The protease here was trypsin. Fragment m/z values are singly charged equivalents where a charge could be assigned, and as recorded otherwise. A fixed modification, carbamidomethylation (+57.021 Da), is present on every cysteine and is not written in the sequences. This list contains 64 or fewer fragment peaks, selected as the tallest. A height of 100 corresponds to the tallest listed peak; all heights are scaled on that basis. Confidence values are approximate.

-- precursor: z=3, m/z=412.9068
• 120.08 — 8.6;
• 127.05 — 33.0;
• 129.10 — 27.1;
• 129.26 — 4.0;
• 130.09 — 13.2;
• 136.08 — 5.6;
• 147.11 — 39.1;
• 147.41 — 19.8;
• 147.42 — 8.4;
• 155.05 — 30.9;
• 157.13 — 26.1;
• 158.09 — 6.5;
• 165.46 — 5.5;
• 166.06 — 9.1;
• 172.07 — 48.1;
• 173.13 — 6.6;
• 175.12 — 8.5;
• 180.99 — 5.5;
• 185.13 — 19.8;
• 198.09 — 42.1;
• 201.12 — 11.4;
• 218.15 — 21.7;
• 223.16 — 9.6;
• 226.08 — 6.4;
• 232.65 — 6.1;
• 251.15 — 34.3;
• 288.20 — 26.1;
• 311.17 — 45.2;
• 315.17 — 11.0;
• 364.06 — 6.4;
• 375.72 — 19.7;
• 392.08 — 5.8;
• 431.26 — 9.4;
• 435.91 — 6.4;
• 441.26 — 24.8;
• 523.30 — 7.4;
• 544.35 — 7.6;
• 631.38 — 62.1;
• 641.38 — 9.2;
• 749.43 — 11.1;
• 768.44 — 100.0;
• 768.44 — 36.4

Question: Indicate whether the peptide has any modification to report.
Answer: None.

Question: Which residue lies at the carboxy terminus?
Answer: Lysine (K)

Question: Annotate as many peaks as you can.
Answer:
147.11 → y1
218.15 → y2
431.26 → y4
544.35 → y5
631.38 → y6
768.44 → y7
441.26 → y8++
172.07 → b2
129.10 → y1-H2O
130.09 → y1-NH3
201.12 → y2-NH3
375.72 → y7-H2O++
155.05 → b2-NH3
226.08 → b3-NH3
157.13 → internal AL-CO
185.13 → internal AL
223.16 → internal IH-CO
251.15 → internal IH
315.17 → internal SIN

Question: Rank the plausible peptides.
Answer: GNALIHSINVAK [99%]

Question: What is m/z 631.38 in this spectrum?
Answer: The signal at m/z 631.38 corresponds to y6, namely the last 6 residues (SINVAK), charge 1+.